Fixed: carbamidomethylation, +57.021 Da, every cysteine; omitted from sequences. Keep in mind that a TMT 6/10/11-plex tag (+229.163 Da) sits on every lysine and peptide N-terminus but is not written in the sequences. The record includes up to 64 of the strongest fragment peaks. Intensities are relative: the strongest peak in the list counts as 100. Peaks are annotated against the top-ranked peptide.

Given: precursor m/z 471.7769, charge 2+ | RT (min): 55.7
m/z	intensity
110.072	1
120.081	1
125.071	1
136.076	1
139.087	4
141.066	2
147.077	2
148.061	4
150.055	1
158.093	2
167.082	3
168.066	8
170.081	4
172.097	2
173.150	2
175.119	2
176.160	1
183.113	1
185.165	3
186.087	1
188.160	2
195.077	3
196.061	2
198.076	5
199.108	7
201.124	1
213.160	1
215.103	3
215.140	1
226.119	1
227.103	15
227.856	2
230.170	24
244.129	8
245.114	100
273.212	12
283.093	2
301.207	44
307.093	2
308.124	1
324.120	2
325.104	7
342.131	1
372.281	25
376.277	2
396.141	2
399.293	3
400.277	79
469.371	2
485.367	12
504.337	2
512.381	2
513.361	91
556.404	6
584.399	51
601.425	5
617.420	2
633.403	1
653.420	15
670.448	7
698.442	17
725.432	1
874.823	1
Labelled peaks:
* 245.114 = y2
* 513.361 = b3
* 400.277 = b2
* 584.399 = b4
* 301.207 = b1
* 372.281 = a2
* 230.170 = cleaved tag
* 698.442 = b5
* 227.103 = y2-H2O
* 485.367 = a3
* 273.212 = a1
* 670.448 = a5
* 556.404 = a4
* 148.061 = y1
* 185.165 = internal VL-CO
* 158.093 = internal AN-CO
* 213.160 = internal VL
* 186.087 = internal AN
* 342.131 = y3-NH3
Hits:
#1 AVLANPE 98%
Modified residues: only the fixed ones
Chemical formula: C39[13C]4H72N9[15N]O13
Calculated monoisotopic mass: 941.5385 Da
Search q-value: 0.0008
Protein: ATP synthase subunit d, mitochondrial (ATPsynD, Q24251)
Residues: 41-47
Species: Drosophila melanogaster

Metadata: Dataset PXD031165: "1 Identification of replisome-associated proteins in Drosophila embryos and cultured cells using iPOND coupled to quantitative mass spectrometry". The specimen is from Drosophila melanogaster. Experimental condition: extract: iPOND streptavidin pull-down of EdU-labelled nascent chromatin; multiplexed conditions: EdU pulse and thymidine chase replicates. Proteins were proteolysed with trypsin. Method used for fragmentation: HCD.